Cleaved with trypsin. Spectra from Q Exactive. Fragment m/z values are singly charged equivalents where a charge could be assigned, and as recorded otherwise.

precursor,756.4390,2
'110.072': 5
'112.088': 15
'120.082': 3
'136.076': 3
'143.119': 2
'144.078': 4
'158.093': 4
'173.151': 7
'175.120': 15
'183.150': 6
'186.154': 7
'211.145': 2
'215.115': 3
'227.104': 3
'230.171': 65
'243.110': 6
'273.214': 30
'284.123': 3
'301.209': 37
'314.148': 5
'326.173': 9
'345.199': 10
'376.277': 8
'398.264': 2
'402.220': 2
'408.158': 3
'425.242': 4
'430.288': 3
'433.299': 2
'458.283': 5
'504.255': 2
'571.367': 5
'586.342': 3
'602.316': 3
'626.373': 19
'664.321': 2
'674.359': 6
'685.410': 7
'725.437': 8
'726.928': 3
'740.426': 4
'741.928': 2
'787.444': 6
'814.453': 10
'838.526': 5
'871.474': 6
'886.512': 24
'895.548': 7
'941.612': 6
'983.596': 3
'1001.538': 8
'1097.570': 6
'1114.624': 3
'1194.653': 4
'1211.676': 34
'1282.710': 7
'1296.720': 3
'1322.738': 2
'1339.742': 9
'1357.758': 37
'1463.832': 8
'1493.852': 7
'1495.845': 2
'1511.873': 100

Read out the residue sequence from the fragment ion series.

The precursor's neutral mass is 1510.863 Da, given m/z 756.4390 and charge 2+.

y ions, from the C-terminus, starting at water plus a proton (19.018):
y1 175.120: +156.102 = R
y ion 504.255: +329.135 = a stretch of undetermined residues
y ion 674.359: +170.104 = possibly A + V, or G + L/I
y ion 787.444: +113.085 = L/I
y ion 886.512: +99.068 = V
y ion 1001.538: +115.026 = D
y ion 1114.624: +113.086 = L/I
y ion 1211.676: +97.052 = P
From: last y ion; to: whole peptide (MH+); difference: 300.19 = A with the terminal +229.16

The b ladder begins at 1.007 (a proton) and is read from the N-terminus:
b1 301.209: +300.202 = A with the terminal +229.16
b2 398.264: +97.055 = P
b4 626.373: +228.109 = possibly D + L/I, or E + V, or M + P
b5 725.437: +99.064 = V
b6 838.526: +113.089 = L/I
b7 895.548: +57.022 = G

Given the precursor mass, the b ion at 895.548 and the y ion at 504.255 break bonds that are 113.07 apart: L/I

So far the sequence reads (+229.16)-APLDVLGL[329.135]R, with masses in place of the unread parts. L is written for L/I.

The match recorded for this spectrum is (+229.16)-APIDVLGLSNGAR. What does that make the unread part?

SNGA weighs 329.134, for the gap of 329.135.
Whole peptide: calculated 1510.867 Da, measured 1510.863.

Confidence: confident, 99%
Peaks accounted for: 112.088 [immonium R-17]; 158.093 [y1-17]; 175.120 [y1]; 230.171 [cleaved tag]; 243.110 [internal-NGA]; 273.214 [a1]; 301.209 [b1]; 326.173 [internal-PID]; 398.264 [b2]; 425.242 [internal-PIDV]; 504.255 [y5]; 626.373 [b4]; 674.359 [y7]; 725.437 [b5]; 787.444 [y8]; 838.526 [b6]; 886.512 [y9]; 895.548 [b7]; 1001.538 [y10]; 1114.624 [y11]; 1194.653 [y12-17]; 1211.676 [y12]; 1511.873 [precursor]